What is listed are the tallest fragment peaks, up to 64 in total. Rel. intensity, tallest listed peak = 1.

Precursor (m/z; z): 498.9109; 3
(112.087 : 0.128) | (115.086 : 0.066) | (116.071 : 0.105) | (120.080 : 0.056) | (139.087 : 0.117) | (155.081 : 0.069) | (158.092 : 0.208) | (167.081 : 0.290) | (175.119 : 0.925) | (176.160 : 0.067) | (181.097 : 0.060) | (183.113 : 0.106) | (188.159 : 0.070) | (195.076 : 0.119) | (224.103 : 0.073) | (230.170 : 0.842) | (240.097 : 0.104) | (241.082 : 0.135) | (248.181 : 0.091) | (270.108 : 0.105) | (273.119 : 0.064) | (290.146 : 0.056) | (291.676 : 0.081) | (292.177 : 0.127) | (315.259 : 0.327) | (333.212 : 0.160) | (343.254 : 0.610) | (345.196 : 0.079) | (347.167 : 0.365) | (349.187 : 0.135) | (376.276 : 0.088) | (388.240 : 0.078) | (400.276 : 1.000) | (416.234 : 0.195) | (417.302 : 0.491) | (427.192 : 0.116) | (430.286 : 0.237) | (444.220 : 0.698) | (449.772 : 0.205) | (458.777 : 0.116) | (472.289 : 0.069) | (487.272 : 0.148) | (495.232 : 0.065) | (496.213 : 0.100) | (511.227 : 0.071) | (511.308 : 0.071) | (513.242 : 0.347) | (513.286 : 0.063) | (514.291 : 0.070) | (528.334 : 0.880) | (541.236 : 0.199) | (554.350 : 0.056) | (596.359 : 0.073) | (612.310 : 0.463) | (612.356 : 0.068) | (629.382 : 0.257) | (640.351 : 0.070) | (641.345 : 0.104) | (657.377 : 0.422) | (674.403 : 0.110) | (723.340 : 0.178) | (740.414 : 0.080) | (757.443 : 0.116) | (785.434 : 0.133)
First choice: [TMT6plex]-IGQEQVS[Phospho]PGDR
Conf.: 99%
Modifications: a TMT 6/10/11-plex tag on the N-terminus and phosphorylation on S7
Theoretical neutral mass: 1493.7078 Da
Precursor mass error: +2.0 ppm
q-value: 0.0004
Taxon: Homo sapiens
Neutral mass: 1493.711 Da
Labelled peaks:
m/z 175.119: y1+
m/z 290.146: y2+
m/z 347.167: y3+
m/z 444.220: y4+
m/z 343.254: b1+
m/z 400.276: b2+
m/z 528.334: b3+
m/z 657.377: b4+
m/z 785.434: b5+
m/z 158.092: y1-NH3+
m/z 273.119: y2-NH3+
m/z 427.192: y4-NH3+
m/z 513.242: y5-H3PO4+
m/z 612.310: y6-H3PO4+
m/z 511.308: b3-NH3+
m/z 640.351: b4-NH3+
m/z 315.259: a1+
m/z 629.382: a4+
m/z 757.443: a5+
m/z 155.081: int. PG
m/z 270.108: int. PGD
m/z 112.087: imm. R-NH3
m/z 230.170: tag ion

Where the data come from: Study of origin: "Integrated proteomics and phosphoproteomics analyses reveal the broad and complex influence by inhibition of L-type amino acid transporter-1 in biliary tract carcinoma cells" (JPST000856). Sample source (organism): Homo sapiens. Sample details: strain: KKU-100; material: biliary tract cancer cells; extract: IMAC phosphopeptide enrichment. Proteins were cut into peptides with trypsin. Spectra were acquired on Q Exactive.